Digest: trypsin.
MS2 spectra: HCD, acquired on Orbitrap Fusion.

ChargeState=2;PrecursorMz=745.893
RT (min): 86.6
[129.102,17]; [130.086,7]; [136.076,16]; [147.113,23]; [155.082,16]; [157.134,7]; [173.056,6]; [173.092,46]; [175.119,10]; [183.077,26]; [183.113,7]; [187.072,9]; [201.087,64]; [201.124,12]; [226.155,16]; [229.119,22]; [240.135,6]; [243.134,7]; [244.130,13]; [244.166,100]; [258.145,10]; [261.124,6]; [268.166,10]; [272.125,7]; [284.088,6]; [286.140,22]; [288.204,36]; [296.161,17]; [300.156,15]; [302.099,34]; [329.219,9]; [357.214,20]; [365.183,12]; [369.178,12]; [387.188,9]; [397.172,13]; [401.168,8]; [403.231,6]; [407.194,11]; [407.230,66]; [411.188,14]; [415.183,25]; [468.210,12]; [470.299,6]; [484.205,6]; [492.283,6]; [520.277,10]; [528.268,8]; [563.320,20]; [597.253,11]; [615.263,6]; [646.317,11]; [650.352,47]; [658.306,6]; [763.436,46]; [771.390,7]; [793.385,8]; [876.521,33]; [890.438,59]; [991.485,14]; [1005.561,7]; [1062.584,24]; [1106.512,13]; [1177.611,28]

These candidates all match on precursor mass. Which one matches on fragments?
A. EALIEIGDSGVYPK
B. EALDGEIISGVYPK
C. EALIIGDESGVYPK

B
Match counts for b and y ions: 7 for A, 12 for B and 7 for C.

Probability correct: 0.99
Identified fragments: 129.102 = y1-H2O; 130.086 = y1-NH3; 136.076 = imm Y; 147.113 = y1; 173.056 = int DG; 173.092 = a2; 183.077 = b2-H2O; 183.113 = int IS-H2O; 187.072 = int GE; 201.087 = b2; 201.124 = int IS; 226.155 = y2-H2O; 229.119 = int LD; 240.135 = int ISG-H2O; 243.134 = int EI; 244.130 = int SGV; 244.166 = y2; 258.145 = int ISG; 261.124 = int YP; 284.088 = int DGE-H2O; 286.140 = int LDG; 296.161 = b3-H2O; 300.156 = int ALD; 302.099 = int DGE; 357.214 = int ISGV; 407.194 = int SGVY; 407.230 = y3; 411.188 = b4-H2O; 415.183 = int LDGE; 468.210 = b5-H2O; 563.320 = y5; 597.253 = b6-H2O; 615.263 = b6; 650.352 = y6; 763.436 = y7; 876.521 = y8; 1005.561 = y9; 1062.584 = y10; 1177.611 = y11